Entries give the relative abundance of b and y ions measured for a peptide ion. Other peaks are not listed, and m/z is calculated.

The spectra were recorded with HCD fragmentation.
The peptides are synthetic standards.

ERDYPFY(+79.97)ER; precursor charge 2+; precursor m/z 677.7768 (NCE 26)
• 175.119 → 390 [y1]
• 286.151 → 200 [b2]
• 304.162 → 210 [y2]
• 396.160 → 20 [y5²⁺]
• 401.178 → 669 [b3]
• 547.191 → 150 [y3]
• 564.241 → 450 [b4]
• 613.255 → 869 [y8²⁺]
• 694.260 → 80 [y4]
• 791.312 → 999 [y5]
• 808.362 → 100 [b6]
• 954.376 → 769 [y6]
• 1051.392 → 170 [b7]
• 1069.403 → 290 [y7]
• 1180.435 → 160 [b8]

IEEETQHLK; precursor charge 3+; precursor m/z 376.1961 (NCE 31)
• 147.113 → 779 [y1]
• 243.134 → 260 [b2]
• 260.197 → 699 [y2]
• 263.161 → 20 [y4²⁺]
• 313.685 → 180 [y5²⁺]
• 372.177 → 20 [b3]
• 378.206 → 30 [y6²⁺]
• 397.256 → 999 [y3]
• 442.727 → 40 [y7²⁺]
• 525.314 → 250 [y4]
• 626.362 → 789 [y5]
• 755.405 → 539 [y6]
• 867.384 → 40 [b7]
• 884.447 → 70 [y7]

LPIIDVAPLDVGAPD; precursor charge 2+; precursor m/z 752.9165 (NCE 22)
• 231.098 → 999 [y2]
• 302.135 → 30 [y3]
• 359.156 → 20 [y4]
• 458.225 → 10 [y5]
• 651.408 → 20 [b6]
• 722.445 → 60 [b7]
• 783.388 → 30 [y8]
• 1047.609 → 40 [b10]
• 1146.677 → 40 [b11]
• 1203.698 → 30 [b12]
• 1274.735 → 280 [b13]

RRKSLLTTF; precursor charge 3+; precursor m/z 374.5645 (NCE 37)
• 157.108 → 20 [b2²⁺]
• 166.086 → 999 [y1]
• 221.156 → 20 [b3²⁺]
• 264.672 → 50 [b4²⁺]
• 267.134 → 100 [y2]
• 313.210 → 70 [b2]
• 321.214 → 160 [b5²⁺]
• 377.756 → 250 [b6²⁺]
• 428.280 → 160 [b7²⁺]
• 441.304 → 20 [b3]
• 478.804 → 60 [b8²⁺]
• 528.336 → 50 [b4]
• 594.350 → 30 [y5]
• 641.421 → 80 [b5]
• 754.505 → 20 [b6]

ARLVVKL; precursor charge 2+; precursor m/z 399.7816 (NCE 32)
• 132.102 → 240 [y1]
• 228.146 → 80 [b2]
• 260.197 → 170 [y2]
• 341.230 → 110 [b3]
• 440.298 → 689 [b4]
• 539.366 → 999 [b5]
• 667.461 → 330 [b6]

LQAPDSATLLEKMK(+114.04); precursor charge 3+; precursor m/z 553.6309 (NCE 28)
• 242.150 → 649 [b2]
• 261.156 → 280 [y1]
• 313.187 → 270 [b3]
• 381.713 → 130 [y5²⁺]
• 392.196 → 230 [y2]
• 438.255 → 60 [y6²⁺]
• 488.778 → 40 [y7²⁺]
• 520.291 → 300 [y3]
• 612.299 → 110 [b6]
• 649.334 → 899 [y4]
• 673.853 → 410 [y11²⁺]
• 683.336 → 220 [b7]
• 699.869 → 20 [b13²⁺]
• 709.371 → 589 [y12²⁺]
• 762.418 → 999 [y5]
• 784.384 → 270 [b8]
• 875.502 → 290 [y6]
• 897.468 → 160 [b9]
• 976.550 → 190 [y7]
• 1134.619 → 40 [y9]
• 1249.646 → 20 [y10]

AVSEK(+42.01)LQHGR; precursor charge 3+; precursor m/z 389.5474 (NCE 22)
• 171.113 → 90 [b2]
• 232.140 → 30 [y2]
• 369.199 → 40 [y3]
• 387.187 → 40 [b4]
• 390.727 → 80 [y6²⁺]
• 455.249 → 40 [y7²⁺]
• 497.258 → 40 [y4]
• 498.765 → 999 [y8²⁺]
• 548.299 → 60 [y9²⁺]
• 610.342 → 40 [y5]
• 780.448 → 30 [y6]

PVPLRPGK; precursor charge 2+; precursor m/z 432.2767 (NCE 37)
• 147.113 → 80 [y1]
• 197.128 → 110 [b2]
• 204.134 → 10 [y2]
• 301.187 → 100 [y3]
• 334.216 → 180 [y6²⁺]
• 457.288 → 50 [y4]
• 570.372 → 140 [y5]
• 667.425 → 999 [y6]
• 766.493 → 50 [y7]

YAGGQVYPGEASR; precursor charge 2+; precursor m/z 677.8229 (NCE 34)
• 175.119 → 60 [y1]
• 235.108 → 240 [b2]
• 262.151 → 20 [y2]
• 292.129 → 70 [b3]
• 308.656 → 40 [y6²⁺]
• 333.188 → 110 [y3]
• 349.151 → 50 [b4]
• 390.188 → 20 [y7²⁺]
• 462.231 → 10 [y4]
• 477.209 → 80 [b5]
• 519.252 → 70 [y5]
• 576.278 → 50 [b6]
• 616.305 → 999 [y6]
• 779.368 → 619 [y7]
• 878.437 → 340 [y8]
• 1006.495 → 60 [y9]
• 1063.517 → 60 [y10]
• 1120.538 → 240 [y11]
• 1191.575 → 50 [y12]

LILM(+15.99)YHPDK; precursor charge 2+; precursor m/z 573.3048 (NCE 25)
• 147.113 → 50 [y1]
• 227.175 → 460 [b2]
• 262.140 → 30 [y2]
• 340.259 → 70 [b3]
• 359.193 → 380 [y3]
• 403.679 → 10 [y6²⁺]
• 460.221 → 729 [y7²⁺]
• 487.295 → 50 [b4]
• 496.251 → 80 [y4]
• 516.763 → 200 [y8²⁺]
• 650.358 → 30 [b5]
• 659.315 → 150 [y5]
• 787.417 → 180 [b6]
• 806.350 → 240 [y6]
• 919.434 → 999 [y7]
• 999.497 → 30 [b8]
• 1032.518 → 60 [y8]

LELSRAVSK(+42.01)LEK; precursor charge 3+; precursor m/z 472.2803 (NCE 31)
• 147.113 → 130 [y1]
• 243.134 → 160 [b2]
• 276.155 → 70 [y2]
• 389.239 → 40 [y3]
• 530.311 → 140 [y9²⁺]
• 586.854 → 999 [y10²⁺]
• 646.377 → 70 [y5]
• 651.375 → 839 [y11²⁺]
• 670.388 → 10 [b6]
• 816.483 → 30 [y7]
• 1026.594 → 130 [b9]

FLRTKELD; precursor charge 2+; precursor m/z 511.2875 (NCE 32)
• 134.045 → 150 [y1]
• 247.129 → 350 [y2]
• 261.160 → 80 [b2]
• 323.705 → 60 [b5²⁺]
• 388.227 → 589 [b6²⁺]
• 417.261 → 140 [b3]
• 437.753 → 60 [y7²⁺]
• 444.769 → 999 [b7²⁺]
• 518.309 → 70 [b4]
• 605.314 → 30 [y5]
• 646.404 → 609 [b5]
• 761.415 → 170 [y6]
• 775.446 → 929 [b6]
• 874.499 → 120 [y7]
• 888.530 → 40 [b7]

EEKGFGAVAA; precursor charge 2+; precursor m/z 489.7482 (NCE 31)
• 161.092 → 999 [y2]
• 259.092 → 10 [b2]
• 260.160 → 40 [y3]
• 360.172 → 80 [b7²⁺]
• 409.706 → 40 [b8²⁺]
• 444.209 → 10 [b4]
• 591.277 → 30 [b5]
• 648.299 → 30 [b6]
• 719.336 → 480 [b7]
• 818.404 → 330 [b8]
• 889.441 → 30 [b9]

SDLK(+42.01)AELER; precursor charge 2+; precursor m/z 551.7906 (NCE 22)
• 175.119 → 70 [y1]
• 203.066 → 80 [b2]
• 304.162 → 120 [y2]
• 316.150 → 130 [b3]
• 394.219 → 120 [y6²⁺]
• 417.246 → 130 [y3]
• 450.761 → 699 [y7²⁺]
• 486.256 → 390 [b4]
• 508.275 → 40 [y8²⁺]
• 546.288 → 330 [y4]
• 557.293 → 140 [b5]
• 617.325 → 999 [y5]
• 686.336 → 70 [b6]
• 787.431 → 440 [y6]
• 799.420 → 30 [b7]
• 900.515 → 100 [y7]